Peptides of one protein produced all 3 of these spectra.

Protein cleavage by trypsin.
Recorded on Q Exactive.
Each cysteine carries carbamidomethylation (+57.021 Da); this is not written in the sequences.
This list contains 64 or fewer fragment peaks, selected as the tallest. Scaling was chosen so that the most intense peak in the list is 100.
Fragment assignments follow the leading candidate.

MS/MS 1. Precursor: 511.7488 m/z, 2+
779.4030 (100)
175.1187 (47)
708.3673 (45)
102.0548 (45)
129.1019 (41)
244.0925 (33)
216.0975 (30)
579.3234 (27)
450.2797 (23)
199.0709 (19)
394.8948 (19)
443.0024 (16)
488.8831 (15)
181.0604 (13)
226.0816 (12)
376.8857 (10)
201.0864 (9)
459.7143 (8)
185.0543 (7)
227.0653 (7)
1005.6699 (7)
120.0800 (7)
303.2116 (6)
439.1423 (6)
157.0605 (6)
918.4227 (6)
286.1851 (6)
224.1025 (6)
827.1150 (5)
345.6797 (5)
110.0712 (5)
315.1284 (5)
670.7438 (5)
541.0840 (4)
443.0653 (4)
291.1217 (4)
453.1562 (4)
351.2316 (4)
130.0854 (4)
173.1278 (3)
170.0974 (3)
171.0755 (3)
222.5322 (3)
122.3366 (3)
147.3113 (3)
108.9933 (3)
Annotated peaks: 175.1187 (y1), 303.2116 (y2), 450.2797 (y3), 579.3234 (y4), 708.3673 (y5), 779.4030 (y6), 244.0925 (b2), 315.1284 (b3), 286.1851 (y2-NH3), 345.6797 (y5-H2O^2), 226.0816 (b2-H2O), 227.0653 (b2-NH3), 216.0975 (a2), 201.0864 (EA internal), 102.0548 (imm. E), 120.0800 (imm. F)
Possible identities:
  NEAEEFKR [almost certain]

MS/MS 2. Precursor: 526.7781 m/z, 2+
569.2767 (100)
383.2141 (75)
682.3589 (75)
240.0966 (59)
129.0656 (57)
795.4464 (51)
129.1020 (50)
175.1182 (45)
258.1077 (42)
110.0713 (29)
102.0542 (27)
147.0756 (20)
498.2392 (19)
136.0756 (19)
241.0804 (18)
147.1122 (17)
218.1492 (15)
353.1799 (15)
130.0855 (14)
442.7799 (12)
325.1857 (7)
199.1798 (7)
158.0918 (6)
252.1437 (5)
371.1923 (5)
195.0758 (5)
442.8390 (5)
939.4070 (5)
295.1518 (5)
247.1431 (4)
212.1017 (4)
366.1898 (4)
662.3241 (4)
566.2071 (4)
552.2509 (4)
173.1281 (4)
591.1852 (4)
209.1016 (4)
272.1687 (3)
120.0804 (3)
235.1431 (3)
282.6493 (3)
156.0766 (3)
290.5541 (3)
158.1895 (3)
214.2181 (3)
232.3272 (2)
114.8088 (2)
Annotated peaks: 175.1182 (y1), 383.2141 (y3), 498.2392 (y4), 569.2767 (y5), 682.3589 (y6), 795.4464 (y7), 258.1077 (b2), 371.1923 (b3), 158.0918 (y1-NH3), 295.1518 (y2-NH3), 366.1898 (y3-NH3), 552.2509 (y5-NH3), 240.0966 (b2-H2O), 241.0804 (b2-NH3), 353.1799 (b3-H2O), 102.0542 (a1), 209.1016 (AH internal), 110.0713 (imm. H)
Possible identities:
  EQLIADAHR [almost certain]

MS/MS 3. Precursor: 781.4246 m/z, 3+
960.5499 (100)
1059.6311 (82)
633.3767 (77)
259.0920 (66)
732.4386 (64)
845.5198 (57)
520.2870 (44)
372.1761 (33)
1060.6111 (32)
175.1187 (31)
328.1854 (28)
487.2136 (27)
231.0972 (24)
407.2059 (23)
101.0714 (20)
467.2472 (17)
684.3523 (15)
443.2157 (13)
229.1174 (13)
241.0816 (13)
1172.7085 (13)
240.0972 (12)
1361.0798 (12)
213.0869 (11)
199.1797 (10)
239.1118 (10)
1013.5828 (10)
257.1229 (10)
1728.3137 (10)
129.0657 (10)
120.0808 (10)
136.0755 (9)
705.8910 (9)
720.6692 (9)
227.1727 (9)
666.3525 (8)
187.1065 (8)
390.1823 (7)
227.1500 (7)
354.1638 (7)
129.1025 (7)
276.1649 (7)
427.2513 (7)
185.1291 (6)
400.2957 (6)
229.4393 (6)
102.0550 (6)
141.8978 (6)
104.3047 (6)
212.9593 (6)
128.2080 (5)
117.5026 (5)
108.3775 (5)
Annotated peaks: 175.1187 (y1), 276.1649 (y2), 407.2059 (y3), 520.2870 (y4), 633.3767 (y5), 732.4386 (y6), 845.5198 (y7), 960.5499 (y8), 1059.6311 (y9), 1172.7085 (y10), 259.0920 (b2), 372.1761 (b3), 684.3523 (b6), 390.1823 (y3-NH3), 241.0816 (b2-H2O), 354.1638 (b3-H2O), 467.2472 (b4-H2O), 666.3525 (b6-H2O), 102.0550 (a1), 231.0972 (a2), 185.1291 (LA internal), 199.1797 (IL-CO internal), 227.1727 (IL internal), 229.1174 (DL internal), 257.1229 (QQ internal), 328.1854 (IVD internal), 427.2513 (EILA internal), 487.2136 (QTEQ internal), 101.0714 (imm. Q)
Possible identities:
  EEILAQTEQQIVDLVLLMTR [almost certain]

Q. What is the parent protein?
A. Flagellar assembly protein FliH (HMPREF9195_02250, A0AA87TE16, Treponema medium).

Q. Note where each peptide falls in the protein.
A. NEAEEFKR (51-58), EQLIADAHR (65-73), EEILAQTEQQIVDLVLLMTR (176-195).

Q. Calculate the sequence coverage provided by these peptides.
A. 12% coverage, from 37 of 312 residues.